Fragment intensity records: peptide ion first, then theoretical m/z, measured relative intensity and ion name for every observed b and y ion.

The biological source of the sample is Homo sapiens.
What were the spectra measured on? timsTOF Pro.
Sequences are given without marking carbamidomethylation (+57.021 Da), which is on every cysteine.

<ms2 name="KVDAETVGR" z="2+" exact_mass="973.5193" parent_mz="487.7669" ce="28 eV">
<productMz>232.140 343.198 414.235 432.257 543.277 561.299 632.336 747.363 800.415 846.432</productMz>
<height>16 16 13 16 14 7 16 27 17 100</height>
<ion>"y2" "b3" "b4" "y4" "b5" "y5" "y6" "y7" "b8" "y8"</ion>
</ms2>

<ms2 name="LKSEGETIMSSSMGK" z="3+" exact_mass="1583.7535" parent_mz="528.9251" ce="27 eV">
<productMz>422.207 509.239 596.271 644.325 727.311 745.373 840.395 858.457 989.497</productMz>
<height>39 67 55 61 100 26 25 34 88</height>
<ion>"y4" "y5" "y6" "b6" "y7" "b7" "y8" "b8" "b9"</ion>
</ms2>

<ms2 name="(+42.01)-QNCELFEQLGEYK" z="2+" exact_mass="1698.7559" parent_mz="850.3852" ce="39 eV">
<productMz>285.119 439.219 445.150 496.240 574.193 609.324 687.277 737.383 834.345 866.425 963.388 1013.494 1091.446 1126.578 1255.620</productMz>
<height>95 50 65 100 91 86 70 38 48 58 57 95 51 55 41</height>
<ion>"b2" "y3" "b3" "y4" "b4" "y5" "b5" "y6" "b6" "y7" "b7" "y8" "b8" "y9" "y10"</ion>
</ms2>

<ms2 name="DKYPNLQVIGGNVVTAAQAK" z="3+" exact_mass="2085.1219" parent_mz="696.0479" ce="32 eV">
<productMz>346.208 407.193 417.246 430.219 479.753 488.283 504.245 564.822 589.330 593.317 618.288 650.338 688.399 699.872 731.372 749.407 787.467 840.476 859.431 901.510 958.499 958.532 1015.553 1071.583 1128.605 1128.637 1185.626 1227.706 1299.669 1398.738</productMz>
<height>30 13 11 23 27 28 31 25 100 33 53 47 84 24 24 19 10 16 36 11 64 27 57 12 10 30 21 23 22 22</height>
<ion>"y3" "b3" "y4" "b7++" "b8++" "y5" "b4" "y12++" "y6" "b11++" "b5" "b12++" "y7" "b13++" "b6" "b14++" "y8" "y17++" "b7" "y9" "b8" "y10" "y11" "b9" "b10" "y12" "b11" "y13" "b12" "b13"</ion>
</ms2>

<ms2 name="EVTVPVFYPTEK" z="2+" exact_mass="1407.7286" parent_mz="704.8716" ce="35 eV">
<productMz>330.166 429.234 474.256 637.319 784.388 883.456 980.509 1079.577 1180.625</productMz>
<height>42 32 32 23 17 24 100 28 17</height>
<ion>"b3" "b4" "y4" "y5" "y6" "y7" "y8" "y9" "y10"</ion>
</ms2>

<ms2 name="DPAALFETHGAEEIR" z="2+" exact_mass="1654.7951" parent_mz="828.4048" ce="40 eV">
<productMz>284.124 288.203 355.161 468.245 615.314 674.347 744.356 811.406 845.404 912.453 982.463 1041.496 1188.564 1301.648 1368.607</productMz>
<height>86 65 75 54 43 100 52 62 55 47 40 52 98 19 45</height>
<ion>"b3" "y2" "b4" "b5" "b6" "y6" "b7" "y7" "b8" "y8" "b9" "y9" "y10" "y11" "b13"</ion>
</ms2>

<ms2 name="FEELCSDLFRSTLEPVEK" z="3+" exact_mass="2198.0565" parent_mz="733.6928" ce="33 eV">
<productMz>277.118 406.161 472.277 743.338 760.901 766.308 799.880 840.917 881.335 897.459 902.483 961.980 962.461 1026.501 1026.983</productMz>
<height>89 50 100 6 93 66 24 79 20 60 26 84 76 45 66</height>
<ion>"b2" "b3" "y4" "b12++" "y13++" "b6" "b13++" "y14++" "b7" "y15++" "y8" "y16++" "b16++" "y17++" "b17++"</ion>
</ms2>

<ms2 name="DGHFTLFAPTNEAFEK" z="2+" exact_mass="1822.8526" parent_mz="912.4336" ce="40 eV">
<productMz>310.115 423.224 457.183 558.231 671.315 737.346 818.383 838.394 889.420 935.447 1006.484 1087.521 1153.552 1266.636 1367.684</productMz>
<height>35 48 51 53 21 39 26 23 29 36 29 21 100 18 41</height>
<ion>"b3" "y3" "b4" "b5" "b6" "y6" "b7" "y7" "b8" "y8" "y9" "b10" "y10" "y11" "y12"</ion>
</ms2>

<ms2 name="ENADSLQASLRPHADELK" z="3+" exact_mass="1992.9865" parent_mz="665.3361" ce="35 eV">
<productMz>244.093 260.197 389.239 430.157 483.262 504.266 517.189 539.804 575.304 583.320 618.838 630.273 682.868 710.352 712.362 739.410 758.332 782.926 803.384 809.415 840.439 867.906 875.958 932.979 965.516 1078.600 1165.632 1185.586 1236.670 1364.728 1477.812</productMz>
<height>21 19 24 9 8 11 6 41 2 29 24 12 77 22 19 41 17 100 29 37 100 35 20 26 14 25 18 22 24 18 19</height>
<ion>"b2" "y2" "y3" "b4" "y8++" "y4" "b5" "y9++" "y5" "y10++" "y11++" "b6" "y12++" "b13++" "y6" "y13++" "b7" "y14++" "b15++" "y7" "y15++" "b16++" "y16++" "y17++" "y8" "y9" "y10" "b11" "y11" "y12" "y13"</ion>
</ms2>

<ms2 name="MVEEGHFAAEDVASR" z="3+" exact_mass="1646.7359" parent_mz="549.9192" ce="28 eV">
<productMz>231.116 333.188 432.257 547.283 551.767 644.799 676.326 683.282 709.321 747.363 758.855 818.400 901.387 965.469 1159.549 1216.494</productMz>
<height>33 71 95 51 40 100 87 44 89 51 51 83 34 21 29 34</height>
<ion>"b2" "y3" "y4" "y5" "y10++" "y12++" "y6" "b6" "y13++" "y7" "y14++" "y8" "b8" "y9" "y11" "b11"</ion>
</ms2>

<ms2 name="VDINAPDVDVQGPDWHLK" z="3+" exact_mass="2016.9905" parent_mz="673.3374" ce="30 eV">
<productMz>397.256 398.211 442.230 513.267 583.335 647.333 725.346 753.373 788.891 795.415 824.415 845.913 852.436 902.455 939.442 980.495 1079.563 1194.590</productMz>
<height>36 58 39 74 28 65 16 100 47 53 49 63 47 61 23 60 46 69</height>
<ion>"y3" "y6++" "b4" "b5" "y4" "y11++" "b7" "y13++" "y14++" "y6" "b8" "y15++" "y7" "y16++" "b9" "y8" "y9" "y10"</ion>
</ms2>

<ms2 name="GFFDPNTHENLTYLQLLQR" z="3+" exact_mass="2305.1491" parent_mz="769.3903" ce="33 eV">
<productMz>303.178 352.166 416.262 467.193 517.803 529.346 564.245 580.244 636.786 657.404 678.288 687.310 768.841 770.488 814.941 871.963 889.413 916.395 920.489 933.552 978.003 1034.599 1045.437 1051.537 1159.480 1261.726 1272.564 1373.612 1390.769 1536.675</productMz>
<height>58 49 50 90 48 34 95 45 75 54 87 89 56 43 54 38 49 49 100 73 49 61 14 65 58 32 45 37 35 25</height>
<ion>"y2" "b3" "y3" "b4" "y8++" "y4" "b5" "b10++" "b11++" "y5" "b6" "b12++" "b13++" "y6" "y13++" "y14++" "b15++" "b8" "y15++" "y7" "y16++" "y8" "b9" "y17++" "b10" "y10" "b11" "b12" "y11" "b13"</ion>
</ms2>

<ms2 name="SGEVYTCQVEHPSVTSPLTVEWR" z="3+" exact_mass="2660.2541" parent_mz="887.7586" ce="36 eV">
<productMz>274.103 361.198 373.172 450.751 490.241 494.267 536.235 544.790 589.309 637.283 686.367 690.357 754.896 787.351 797.313 803.441 819.418 868.952 881.391 900.494 925.372 932.981 987.526 1012.997 1024.440 1063.520 1088.573 1145.052 1153.483 1187.642 1194.586 1274.674 1371.727 1508.786</productMz>
<height>66 28 56 48 29 23 67 13 22 44 42 24 44 25 18 20 47 25 19 38 23 28 39 64 39 41 51 100 26 23 43 25 26 17</height>
<ion>"b3" "y2" "b4" "y7++" "y3" "y8++" "b5" "y9++" "y4" "b6" "y12++" "y5" "y13++" "b14++" "b7" "y6" "y14++" "y15++" "b16++" "y7" "b8" "y16++" "y8" "y17++" "b9" "y18++" "y9" "y19++" "b10" "y10" "y20++" "y11" "y12" "y13"</ion>
</ms2>